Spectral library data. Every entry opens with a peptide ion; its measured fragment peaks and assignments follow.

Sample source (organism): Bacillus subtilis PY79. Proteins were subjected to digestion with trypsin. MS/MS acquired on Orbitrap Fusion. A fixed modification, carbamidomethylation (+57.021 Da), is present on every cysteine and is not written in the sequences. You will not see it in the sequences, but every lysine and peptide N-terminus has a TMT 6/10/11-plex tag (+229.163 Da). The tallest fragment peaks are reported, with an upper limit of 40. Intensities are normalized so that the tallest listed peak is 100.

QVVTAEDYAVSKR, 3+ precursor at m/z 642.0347
136.08 (9) [imm Y]  150.09 (3)  150.11 (5)  175.12 (7) [y1]  176.16 (5)
178.23 (7)  188.16 (4)  200.10 (4)  230.17 (28) [intact tag]  248.18 (5)
259.27 (100)  330.24 (4) [a1]  358.23 (16) [b1]  376.28 (6)  401.19 (5)
457.30 (13) [b2]  556.37 (10) [b3]  559.38 (3)  578.36 (3)  599.33 (4)
602.38 (9) [y3-NH3]  639.41 (3) [b4-H2O]  657.42 (7) [b4]  685.38 (3)  689.41 (3)
701.46 (4) [y4-NH3]  727.46 (4)  794.46 (3)  795.46 (9)  857.50 (3) [b6]
875.48 (3)  952.58 (37) [y6]  972.53 (16) [b7]  1067.61 (5) [y7]  1267.69 (7) [y9]
1310.69 (3)  1368.74 (3) [y10]  1765.97 (6)  1766.98 (22)  1924.11 (31) [precursor]
Conf.: very high, 99%